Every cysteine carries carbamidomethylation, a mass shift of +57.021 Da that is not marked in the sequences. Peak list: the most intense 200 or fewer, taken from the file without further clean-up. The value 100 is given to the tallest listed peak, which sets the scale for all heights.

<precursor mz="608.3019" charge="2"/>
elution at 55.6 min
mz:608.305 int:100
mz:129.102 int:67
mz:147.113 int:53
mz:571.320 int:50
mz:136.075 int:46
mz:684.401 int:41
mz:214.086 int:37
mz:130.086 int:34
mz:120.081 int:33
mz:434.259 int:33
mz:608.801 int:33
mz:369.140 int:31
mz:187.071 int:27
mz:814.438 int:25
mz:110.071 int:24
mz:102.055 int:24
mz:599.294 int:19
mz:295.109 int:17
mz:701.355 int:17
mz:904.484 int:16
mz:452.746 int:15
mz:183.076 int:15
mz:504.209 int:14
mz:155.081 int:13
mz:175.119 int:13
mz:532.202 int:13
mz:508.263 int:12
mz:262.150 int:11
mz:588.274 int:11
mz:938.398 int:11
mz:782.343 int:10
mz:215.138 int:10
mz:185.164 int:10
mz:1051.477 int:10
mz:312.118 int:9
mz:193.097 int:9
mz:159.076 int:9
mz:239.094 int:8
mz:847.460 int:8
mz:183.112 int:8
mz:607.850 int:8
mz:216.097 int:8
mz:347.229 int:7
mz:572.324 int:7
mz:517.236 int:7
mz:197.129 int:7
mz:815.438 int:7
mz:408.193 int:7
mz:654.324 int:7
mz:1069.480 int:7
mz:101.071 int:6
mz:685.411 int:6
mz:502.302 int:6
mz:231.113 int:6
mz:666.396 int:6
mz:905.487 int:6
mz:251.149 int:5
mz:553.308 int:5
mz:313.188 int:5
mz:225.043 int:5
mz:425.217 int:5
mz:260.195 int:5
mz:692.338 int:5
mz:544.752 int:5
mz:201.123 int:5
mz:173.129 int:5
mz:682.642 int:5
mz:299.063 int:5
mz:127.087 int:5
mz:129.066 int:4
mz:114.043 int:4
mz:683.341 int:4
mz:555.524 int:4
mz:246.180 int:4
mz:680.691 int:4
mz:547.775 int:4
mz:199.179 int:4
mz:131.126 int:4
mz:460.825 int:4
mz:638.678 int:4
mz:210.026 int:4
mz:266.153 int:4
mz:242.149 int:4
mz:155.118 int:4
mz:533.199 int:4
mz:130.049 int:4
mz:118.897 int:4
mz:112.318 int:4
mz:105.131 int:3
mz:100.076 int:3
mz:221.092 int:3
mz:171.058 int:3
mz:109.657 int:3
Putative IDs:
#1 [-17.0265]-QAEGYIHSSLK (confidence 99%)
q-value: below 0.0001
Precursor neutral mass: 1214.589 Da
Residues the ladder does not order: Q1-A2
Labelled peaks:
  147.113 y1
  260.195 y2
  347.229 y3
  434.259 y4
  571.320 y5
  684.401 y6
  847.460 y7
  904.484 y8
  452.746 y8^2
  183.076 b2
  312.118 b3
  369.140 b4
  532.202 b5
  782.343 b7
  1069.480 b10
  129.102 y1-18
  130.086 y1-17
  553.308 y5-18
  666.396 y6-18
  508.263 y9-18^2
  938.398 b9-18
  1051.477 b10-18
  155.081 a2
  504.209 a5
  599.294 p-18^2
  608.305 p^2
  159.076 internal-EG-28
  173.129 internal-SL-28
  183.112 internal-SL-18
  187.071 internal-EG
  193.097 internal-GY-28
  201.123 internal-SL
  221.092 internal-GY
  251.149 internal-IH
  101.071 imm Q
  102.055 imm E
  110.071 imm H
  136.075 imm Y
  572.324 y5 13C
  608.801 p^2 13C
  905.487 y8 13C

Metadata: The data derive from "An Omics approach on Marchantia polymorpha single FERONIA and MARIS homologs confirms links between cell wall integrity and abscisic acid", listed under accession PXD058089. Derived from Marchantia polymorpha. Experimental condition: run type: fraction series; material: thallus with rhizoids; pooled conditions: Tak-1, Tak-2, Mpfer-1, Mpmri-1; extract: strong cation exchange fractionation; fraction: SCX fraction 8. The peptides result from digestion with trypsin. The mass spectrometer used was Q Exactive Plus, with HCD as the fragmentation method.